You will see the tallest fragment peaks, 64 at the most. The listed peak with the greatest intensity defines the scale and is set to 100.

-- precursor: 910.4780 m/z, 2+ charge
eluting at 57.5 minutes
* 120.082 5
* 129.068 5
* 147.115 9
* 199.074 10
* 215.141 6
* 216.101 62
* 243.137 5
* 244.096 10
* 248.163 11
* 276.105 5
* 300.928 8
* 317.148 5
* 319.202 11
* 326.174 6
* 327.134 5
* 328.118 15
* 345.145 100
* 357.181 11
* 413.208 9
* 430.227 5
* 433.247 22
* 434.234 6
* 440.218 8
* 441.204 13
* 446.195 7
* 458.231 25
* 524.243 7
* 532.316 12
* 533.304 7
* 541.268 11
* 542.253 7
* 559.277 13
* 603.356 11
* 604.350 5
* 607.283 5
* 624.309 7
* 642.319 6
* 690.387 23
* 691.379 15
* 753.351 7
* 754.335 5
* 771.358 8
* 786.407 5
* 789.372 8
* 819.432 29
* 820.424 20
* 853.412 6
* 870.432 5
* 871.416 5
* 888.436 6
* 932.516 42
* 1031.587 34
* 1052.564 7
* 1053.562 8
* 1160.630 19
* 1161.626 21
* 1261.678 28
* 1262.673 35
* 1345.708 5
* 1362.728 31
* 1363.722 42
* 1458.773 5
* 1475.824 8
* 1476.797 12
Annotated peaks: {"147.115": "y1 +K", "248.163": "y2 +T", "319.202": "y3 +A", "433.247": "y4 +N", "532.316": "y5 +V", "603.356": "y6 +A", "690.387": "y7 +S", "819.432": "y8 +E", "932.516": "y9 +I", "1031.587": "y10 +V", "1160.630": "y11 +E", "1261.678": "y12 +T", "1362.728": "y13 +T", "1475.824": "y14 +L", "216.101": "b2 +TN", "345.145": "b3 +E", "458.231": "b4 +L", "559.277": "b5 +T", "789.372": "b7 +TE", "888.436": "b8 +V", "1345.708": "y13-NH3", "199.074": "b2-NH3", "327.134": "b3-H2O", "328.118": "b3-NH3", "440.218": "b4-H2O", "441.204": "b4-NH3", "541.268": "b5-H2O", "542.253": "b5-NH3", "642.319": "b6-H2O", "771.358": "b7-H2O", "870.432": "b8-H2O", "871.416": "b8-NH3", "317.148": "a3", "215.141": "int LT", "243.137": "int EL", "244.096": "int NE", "357.181": "int NEL", "1161.626": "y11 13C", "1262.673": "y12 13C", "1363.722": "y13 13C"}
Assignment: TNELTTEVIESAVNATK, 99%
Molecular formula: C76H130N20O31 | Theoretical neutral mass: 1818.9211 Da | Precursor mass error: +11.2 ppm | Matched intensity: 81% | Backbone bonds with an ion: 15 of 16 | Taxon: Carnobacterium maltaromaticum | Observed mass: 1818.941 Da | Order taken from the database: T1-N2

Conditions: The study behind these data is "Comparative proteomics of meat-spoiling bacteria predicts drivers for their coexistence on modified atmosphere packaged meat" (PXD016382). The sample: material: bacterial cells; medium: meat simulation medium; time: exponential growth phase. Proteolysis: trypsin. Fragment spectra were generated by HCD and measured on Q Exactive HF-X.